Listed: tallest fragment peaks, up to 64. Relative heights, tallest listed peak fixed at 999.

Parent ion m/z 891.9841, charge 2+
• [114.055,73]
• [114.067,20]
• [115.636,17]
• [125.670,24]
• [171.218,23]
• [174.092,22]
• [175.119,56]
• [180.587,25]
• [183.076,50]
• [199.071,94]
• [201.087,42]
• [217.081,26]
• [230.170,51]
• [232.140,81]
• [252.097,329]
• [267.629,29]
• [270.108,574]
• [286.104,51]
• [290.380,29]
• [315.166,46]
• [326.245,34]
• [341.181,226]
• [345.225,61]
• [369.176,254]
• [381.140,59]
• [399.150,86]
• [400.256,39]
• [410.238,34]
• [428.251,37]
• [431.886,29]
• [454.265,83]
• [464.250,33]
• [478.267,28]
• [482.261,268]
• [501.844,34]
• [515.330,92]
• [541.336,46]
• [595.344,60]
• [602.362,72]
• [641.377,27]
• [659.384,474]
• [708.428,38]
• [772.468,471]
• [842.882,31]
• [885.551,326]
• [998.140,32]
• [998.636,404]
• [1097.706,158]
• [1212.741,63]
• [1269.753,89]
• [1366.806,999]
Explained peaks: 1366.81 is y14; 270.11 is b3-H2O; 659.38 is y7; 772.47 is y8; 998.64 is y10; 885.55 is y9; 482.26 is internal PGDVL; 369.18 is internal PGDV; 1097.71 is y11; 199.07 is internal SE-H2O; 515.33 is y5; 1269.75 is y13; 399.15 is b4-H2O; 232.14 is y2; 114.06 is b1; 602.36 is y6; 1212.74 is y12; 345.23 is y3; 595.34 is internal PGDVLI; 175.12 is y1; 183.08 is b2-H2O; 315.17 is internal LGSG; 201.09 is b2; 326.25 is internal VLI; 641.38 is y7-H2O; 217.08 is internal SE
Proposed peptide: [Acetyl]-ASSEPGDVLILGSGLIGR (confidence 99%)
Modifications: acetylation on the N-terminus | Elemental formula: C77H131N21O27 | Bond coverage: 15 of 17 | Order not fixed by the main ion series: S3-E4, G14-L15

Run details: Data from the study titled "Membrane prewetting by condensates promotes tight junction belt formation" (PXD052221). This sample is of Canis lupus familiaris origin. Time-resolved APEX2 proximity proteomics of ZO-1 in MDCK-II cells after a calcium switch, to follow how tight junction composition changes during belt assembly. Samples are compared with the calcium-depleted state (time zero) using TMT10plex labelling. Experimental condition: strain: MDCK-II. Proteolysis: trypsin. Mass spectrometer used: Orbitrap Fusion Lumos.